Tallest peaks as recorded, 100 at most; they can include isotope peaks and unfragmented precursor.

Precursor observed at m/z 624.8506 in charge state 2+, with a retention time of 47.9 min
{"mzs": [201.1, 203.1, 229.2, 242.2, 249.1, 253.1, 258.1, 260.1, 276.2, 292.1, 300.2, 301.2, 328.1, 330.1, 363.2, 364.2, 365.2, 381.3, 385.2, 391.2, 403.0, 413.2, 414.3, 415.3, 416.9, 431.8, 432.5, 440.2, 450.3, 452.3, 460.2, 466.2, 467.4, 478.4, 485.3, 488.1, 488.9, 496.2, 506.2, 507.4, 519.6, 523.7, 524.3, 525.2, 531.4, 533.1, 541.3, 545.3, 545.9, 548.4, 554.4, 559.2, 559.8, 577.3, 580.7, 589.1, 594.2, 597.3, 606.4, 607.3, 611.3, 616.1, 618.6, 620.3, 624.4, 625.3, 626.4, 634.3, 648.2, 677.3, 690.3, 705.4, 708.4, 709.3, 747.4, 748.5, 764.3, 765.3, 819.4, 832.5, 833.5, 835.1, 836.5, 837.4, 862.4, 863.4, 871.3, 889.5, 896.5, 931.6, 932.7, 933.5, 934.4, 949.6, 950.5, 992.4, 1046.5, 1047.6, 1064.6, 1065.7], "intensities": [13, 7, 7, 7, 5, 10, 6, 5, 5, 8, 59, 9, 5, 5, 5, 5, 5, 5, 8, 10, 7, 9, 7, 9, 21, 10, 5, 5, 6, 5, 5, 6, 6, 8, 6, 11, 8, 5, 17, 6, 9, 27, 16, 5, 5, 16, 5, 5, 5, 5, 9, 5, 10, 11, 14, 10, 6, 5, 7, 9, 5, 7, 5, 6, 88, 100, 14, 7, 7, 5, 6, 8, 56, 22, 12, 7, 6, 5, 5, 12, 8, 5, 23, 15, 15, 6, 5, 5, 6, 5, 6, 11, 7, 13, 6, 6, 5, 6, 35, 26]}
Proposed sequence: AIDLKPGHVDAL (confidence 99%)
Modified residues: none; Formula: C56H93N15O17; Calculated mass: 1247.6874 Da; Backbone bonds with an ion: 9 of 11; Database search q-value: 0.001; Specificity: one end was not made by the enzyme
Matched peaks: 203.1 -> y2, 300.2 -> b3, 413.2 -> b4, 416.9 -> b8^2+, 524.3 -> b5-NH3, 525.2 -> b5-NH3 iso1, 541.3 -> b5, 554.4 -> y5, 611.3 -> y6, 616.1 -> parent-H2O^2+, 708.4 -> y7, 709.3 -> y7 iso1, 819.4 -> y8-NH3, 832.5 -> b8, 836.5 -> y8, 837.4 -> y8 iso1, 931.6 -> b9, 949.6 -> y9, 950.5 -> y9 iso1, 1064.6 -> y10, 1065.7 -> y10 iso1

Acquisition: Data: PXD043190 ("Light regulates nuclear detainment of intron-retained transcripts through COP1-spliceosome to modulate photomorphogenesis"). The specimen is from Arabidopsis thaliana. Recorded for this sample: genotype: DCS5 overexpression (YFP tag); treatment: immunoprecipitation bait DCS5 (YFP tag). The protein sample was treated with trypsin for digestion. MS2 spectra: HCD, acquired on Orbitrap Fusion. The fragment scans are low resolution (about ±0.5 m/z).